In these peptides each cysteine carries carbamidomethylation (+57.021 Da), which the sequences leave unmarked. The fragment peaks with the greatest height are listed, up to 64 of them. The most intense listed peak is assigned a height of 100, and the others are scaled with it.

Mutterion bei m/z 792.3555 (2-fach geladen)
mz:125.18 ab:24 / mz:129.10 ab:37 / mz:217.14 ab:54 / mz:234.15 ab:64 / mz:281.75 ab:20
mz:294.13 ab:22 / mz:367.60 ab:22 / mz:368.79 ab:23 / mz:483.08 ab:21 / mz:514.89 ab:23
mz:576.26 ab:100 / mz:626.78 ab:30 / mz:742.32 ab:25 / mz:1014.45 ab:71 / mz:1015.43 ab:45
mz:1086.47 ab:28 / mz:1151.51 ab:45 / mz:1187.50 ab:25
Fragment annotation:
- y2, 234.15
- y10, 1014.45
- y11, 1151.51
- y11^2, 576.26
- y12^2, 626.78
- b7, 742.32
- b10, 1015.43
- b11, 1086.47
- b12, 1187.50
- y1-H2O, 129.10
- a2, 217.14
Likeliest peptide: LMSTHGDSADATYSK [0.99]
Modifications: none
Calculated mass: 1582.6933 Da
Precursor error: +2.0 ppm
Share of listed intensity explained: 77%
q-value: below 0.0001
Protein match: Spectrin alpha chain isoform X1 (LOC113494614, A0A7E5VKL6)
Protein positions: 1247-1261
Measured neutral mass: 1582.696 Da
Order not shown by the fragments: L1-S3, G6-D7, S8-D10, S14-K15

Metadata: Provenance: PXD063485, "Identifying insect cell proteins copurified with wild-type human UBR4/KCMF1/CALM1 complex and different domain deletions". Material from Trichoplusia ni was analysed. Experimental condition: strain: High Five cells; material: purified recombinant human UBR4/KCMF1/CALM1 complex with copurified insect proteins; extract: HisTrap affinity and size-exclusion purification. Proteins were digested with trypsin. Acquisition: HCD on Orbitrap Exploris 480.